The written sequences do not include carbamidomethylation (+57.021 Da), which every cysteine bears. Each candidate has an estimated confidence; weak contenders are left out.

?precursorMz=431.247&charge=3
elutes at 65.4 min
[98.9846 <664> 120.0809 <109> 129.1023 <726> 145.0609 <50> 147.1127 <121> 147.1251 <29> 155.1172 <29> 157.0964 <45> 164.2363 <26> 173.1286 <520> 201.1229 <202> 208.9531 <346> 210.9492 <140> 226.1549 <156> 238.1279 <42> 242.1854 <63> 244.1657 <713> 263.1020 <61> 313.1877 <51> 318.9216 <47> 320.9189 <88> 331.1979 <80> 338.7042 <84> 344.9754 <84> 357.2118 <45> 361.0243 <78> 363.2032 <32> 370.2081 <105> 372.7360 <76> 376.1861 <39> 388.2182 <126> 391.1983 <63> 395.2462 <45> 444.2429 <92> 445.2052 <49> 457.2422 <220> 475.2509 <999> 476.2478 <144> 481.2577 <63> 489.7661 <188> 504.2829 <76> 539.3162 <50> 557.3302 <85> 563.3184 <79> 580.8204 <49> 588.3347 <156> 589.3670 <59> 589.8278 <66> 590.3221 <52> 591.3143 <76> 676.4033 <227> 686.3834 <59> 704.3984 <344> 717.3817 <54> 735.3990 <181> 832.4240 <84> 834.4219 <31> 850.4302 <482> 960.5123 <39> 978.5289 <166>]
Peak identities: immonium F at 120.0809, y1-H2O at 129.1023, SG internal at 145.0609, y1 at 147.1127, y3-H2O++ at 157.0964, a2 at 173.1286, b2 at 201.1229, y2-H2O at 226.1549, y5++ at 238.1279, IK internal at 242.1854, y2 at 244.1657, DF internal at 263.1020, y3-H2O at 313.1877, y3 at 331.1979, IKD internal at 357.2118, y4-H2O at 370.2081, DFL internal at 376.1861, y4 at 388.2182, KDF internal at 391.1983, b8-NH3++ at 444.2429, y5-H2O at 457.2422, y5 at 475.2509, y9-NH3++ at 481.2577, y9++ at 489.7661, IKDF internal at 504.2829, b5-H2O at 539.3162, b5 at 557.3302, y11-H2O++ at 580.8204, y6 at 588.3347, y11++ at 589.8278, a6 at 676.4033, b6-H2O at 686.3834, b6 at 704.3984, y7 at 735.3990, y8-H2O at 832.4240, y8 at 850.4302, y9-H2O at 960.5123, y9 at 978.5289
Ranked matches:
  LSIKDFLSGSPK (confidence 0.99)
Mods: none | Formula: C59H98N14O18 | Theoretical neutral mass: 1290.7184 Da | Explained intensity: 75% | Bond coverage: 11 of 11 | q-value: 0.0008

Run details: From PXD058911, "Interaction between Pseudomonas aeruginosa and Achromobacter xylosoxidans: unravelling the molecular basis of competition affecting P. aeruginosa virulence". The study's record names Pseudomonas aeruginosa and Achromobacter xylosoxidans. Proteins were proteolysed with trypsin. Recorded on Q Exactive HF.